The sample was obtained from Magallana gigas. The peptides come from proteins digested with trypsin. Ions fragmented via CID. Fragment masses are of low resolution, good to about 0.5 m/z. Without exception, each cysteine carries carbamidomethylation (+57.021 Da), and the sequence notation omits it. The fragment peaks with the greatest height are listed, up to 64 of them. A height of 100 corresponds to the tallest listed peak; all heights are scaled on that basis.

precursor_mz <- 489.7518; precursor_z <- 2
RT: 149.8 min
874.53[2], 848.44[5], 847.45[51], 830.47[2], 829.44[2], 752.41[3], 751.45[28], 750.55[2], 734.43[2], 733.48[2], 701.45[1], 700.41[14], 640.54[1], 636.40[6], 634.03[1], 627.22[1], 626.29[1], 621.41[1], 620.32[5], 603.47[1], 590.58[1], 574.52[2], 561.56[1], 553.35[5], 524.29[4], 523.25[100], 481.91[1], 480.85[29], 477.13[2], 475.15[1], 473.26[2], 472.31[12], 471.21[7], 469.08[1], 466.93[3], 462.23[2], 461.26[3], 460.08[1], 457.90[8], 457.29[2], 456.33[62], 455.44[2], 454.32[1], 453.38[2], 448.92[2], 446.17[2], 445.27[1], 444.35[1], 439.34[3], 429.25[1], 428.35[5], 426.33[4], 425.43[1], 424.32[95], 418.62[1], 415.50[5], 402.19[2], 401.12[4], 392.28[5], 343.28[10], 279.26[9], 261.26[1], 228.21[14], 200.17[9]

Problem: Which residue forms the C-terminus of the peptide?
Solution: Leucine or isoleucine (L/I)

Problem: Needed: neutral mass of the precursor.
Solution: 977.489 Da, obtained as 2 × (m/z − 1.00728).

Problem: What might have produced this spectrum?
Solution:
1. NLDLPFM[Oxidation]L (prob. 0.99)

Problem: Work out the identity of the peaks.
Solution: 279.26 (y2), 426.33 (y3), 523.25 (y4), 636.40 (y5), 751.45 (y6), 228.21 (b2), 343.28 (b3), 456.33 (b4), 553.35 (b5), 700.41 (b6), 847.45 (b7), 439.34 (b4-NH3), 829.44 (b7-H2O), 200.17 (a2), 428.35 (a4), 480.85 (parent-H2O²⁺), 457.29 (b4 13C), 524.29 (y4 13C), 701.45 (b6 13C), 752.41 (y6 13C), 848.44 (b7 13C)

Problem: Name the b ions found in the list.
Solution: b2, b3, b4, b5, b6 and b7.

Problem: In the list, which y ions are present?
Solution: y2, y3, y4, y5 and y6.

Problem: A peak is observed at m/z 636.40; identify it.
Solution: m/z 636.40 is labelled y5, which refers to the last 5 residues (LPFML), charge 1+.

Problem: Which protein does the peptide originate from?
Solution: Radial spoke head protein 9 homolog (A0A8W8ICW5), residues 288 to 295; the same sequence is also encoded elsewhere (other genes: 2).